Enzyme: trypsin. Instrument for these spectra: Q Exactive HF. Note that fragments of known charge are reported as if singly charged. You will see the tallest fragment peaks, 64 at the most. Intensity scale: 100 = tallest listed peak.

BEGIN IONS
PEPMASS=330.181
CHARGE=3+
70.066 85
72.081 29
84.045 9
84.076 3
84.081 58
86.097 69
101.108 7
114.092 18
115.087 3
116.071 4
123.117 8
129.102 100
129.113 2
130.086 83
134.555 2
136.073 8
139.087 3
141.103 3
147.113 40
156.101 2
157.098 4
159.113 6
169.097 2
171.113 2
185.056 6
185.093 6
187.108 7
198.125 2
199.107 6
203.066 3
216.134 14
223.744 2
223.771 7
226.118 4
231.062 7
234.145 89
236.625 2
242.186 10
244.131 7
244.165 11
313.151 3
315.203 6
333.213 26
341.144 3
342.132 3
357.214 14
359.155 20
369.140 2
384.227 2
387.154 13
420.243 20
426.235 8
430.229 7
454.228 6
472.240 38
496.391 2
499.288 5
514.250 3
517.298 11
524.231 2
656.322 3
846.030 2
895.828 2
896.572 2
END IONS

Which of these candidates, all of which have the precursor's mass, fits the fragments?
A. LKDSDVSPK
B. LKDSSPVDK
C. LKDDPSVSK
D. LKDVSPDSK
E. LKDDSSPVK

C, namely LKDDPSVSK. Matches (b and y ions) = 4 for A, 3 for B, 10 for C, 4 for D and 6 for E.

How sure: 0.99
Fragment ions: 147.113 (y1) | 234.145 (y2) | 333.213 (y3) | 420.243 (y4) | 517.298 (y5) | 242.186 (b2) | 357.214 (b3) | 472.240 (b4) | 236.625 (b4++) | 656.322 (b6) | 129.102 (y1-H2O) | 130.086 (y1-NH3) | 216.134 (y2-H2O) | 315.203 (y3-H2O) | 499.288 (y5-H2O) | 454.228 (b4-H2O) | 157.098 (internal PS-CO) | 159.113 (internal SV-CO) | 169.097 (internal SV-H2O) | 185.093 (internal PS) | 187.108 (internal SV) | 203.066 (internal DD-CO) | 231.062 (internal DD) | 244.131 (internal KD) | 359.155 (internal KDD) | 70.066 (immonium P) | 72.081 (immonium V) | 84.081 (immonium K-NH3) | 86.097 (immonium L/I) | 101.108 (immonium K)